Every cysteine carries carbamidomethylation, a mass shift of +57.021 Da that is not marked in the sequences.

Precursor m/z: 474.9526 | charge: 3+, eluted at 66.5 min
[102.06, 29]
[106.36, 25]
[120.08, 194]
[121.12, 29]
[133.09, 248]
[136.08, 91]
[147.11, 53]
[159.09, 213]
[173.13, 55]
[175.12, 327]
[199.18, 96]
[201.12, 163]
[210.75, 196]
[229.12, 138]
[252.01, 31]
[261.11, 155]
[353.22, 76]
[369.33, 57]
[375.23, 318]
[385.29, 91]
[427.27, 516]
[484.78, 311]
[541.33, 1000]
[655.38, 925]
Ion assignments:
* 175.12 = y1
* 201.12 = a2
* 229.12 = b2
* 427.27 = y8^2
* 484.78 = y9^2
* 541.33 = y10^2
* 655.38 = y12^2
Suggested sequence: IDILDAALLRPGR (prob. 0.99)
PTMs: none | Formula: C63H111N19O18 | Monoisotopic mass: 1421.8354 Da | Precursor mass error: +0.4 ppm | Bonds covered: 6 of 12 | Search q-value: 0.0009 | Protein match: AAA+ ATPase domain-containing protein (CHLRE_04g216600v5, A0A2K3DTA6) | Protein positions: 288-300 | Order taken from the database: A6-G12

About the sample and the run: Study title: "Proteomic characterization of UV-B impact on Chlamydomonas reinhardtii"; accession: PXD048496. Source species: Chlamydomonas reinhardtii. Sample details: material: cells, membrane-enriched pellet; treatment: control (UV-B blocked); time: 16 h; medium: High Salt Medium. The peptides come from proteins digested with trypsin. MS instrument: Q Exactive HF.